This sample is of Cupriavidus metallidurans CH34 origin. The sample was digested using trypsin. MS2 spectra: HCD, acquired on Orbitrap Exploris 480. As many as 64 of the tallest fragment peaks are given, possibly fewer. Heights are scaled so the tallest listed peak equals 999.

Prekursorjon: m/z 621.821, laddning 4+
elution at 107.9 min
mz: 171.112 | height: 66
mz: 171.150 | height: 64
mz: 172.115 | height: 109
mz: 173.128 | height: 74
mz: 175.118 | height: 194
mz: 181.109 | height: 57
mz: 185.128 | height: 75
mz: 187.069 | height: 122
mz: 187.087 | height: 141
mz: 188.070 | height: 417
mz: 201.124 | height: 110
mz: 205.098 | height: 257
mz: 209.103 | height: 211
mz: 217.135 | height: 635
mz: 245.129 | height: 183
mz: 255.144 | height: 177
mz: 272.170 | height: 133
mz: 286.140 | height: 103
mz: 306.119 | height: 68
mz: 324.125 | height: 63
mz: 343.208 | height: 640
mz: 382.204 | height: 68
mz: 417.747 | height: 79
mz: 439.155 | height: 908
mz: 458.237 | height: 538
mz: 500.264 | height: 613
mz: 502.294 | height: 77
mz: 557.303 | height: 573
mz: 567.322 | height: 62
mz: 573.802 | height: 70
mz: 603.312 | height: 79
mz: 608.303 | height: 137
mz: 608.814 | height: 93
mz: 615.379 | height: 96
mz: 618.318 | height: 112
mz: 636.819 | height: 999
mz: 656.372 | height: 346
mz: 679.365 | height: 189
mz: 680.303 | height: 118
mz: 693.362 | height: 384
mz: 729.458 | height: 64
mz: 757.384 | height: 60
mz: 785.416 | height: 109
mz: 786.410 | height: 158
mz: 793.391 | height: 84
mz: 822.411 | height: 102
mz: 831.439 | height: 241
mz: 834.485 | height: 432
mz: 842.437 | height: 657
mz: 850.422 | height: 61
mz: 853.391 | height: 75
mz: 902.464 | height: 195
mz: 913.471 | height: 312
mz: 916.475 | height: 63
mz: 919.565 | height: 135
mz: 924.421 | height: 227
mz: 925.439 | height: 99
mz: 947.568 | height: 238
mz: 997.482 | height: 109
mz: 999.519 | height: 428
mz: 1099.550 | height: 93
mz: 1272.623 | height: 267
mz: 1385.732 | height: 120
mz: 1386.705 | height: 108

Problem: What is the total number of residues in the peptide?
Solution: It has 23 residues.

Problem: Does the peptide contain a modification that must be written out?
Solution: No, none.

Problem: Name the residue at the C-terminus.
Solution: Residue: arginine (R).

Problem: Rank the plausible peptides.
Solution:
1) HADDPRPIIAEGIWAGEVVDAPR	99%

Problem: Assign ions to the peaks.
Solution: internal GI at 171.112, y(1) at 175.118, a(2) at 181.109, internal IA at 185.128, b(2) at 209.103, y(2)-NH3 at 255.144, y(2) at 272.170, internal GEV at 286.140, b(3)-H2O at 306.119, b(3) at 324.125, y(3) at 343.208, b(4) at 439.155, y(4) at 458.237, y(5) at 557.303, b(11)++ at 608.303, b(12)++ at 636.819, y(6) at 656.372, b(13)++ at 693.362, y(7) at 785.416, b(14)++ at 786.410, y(8) at 842.437, b(16)++ at 850.422, y(9) at 913.471, y(10) at 1099.550, b(12) at 1272.623, b(13) at 1385.732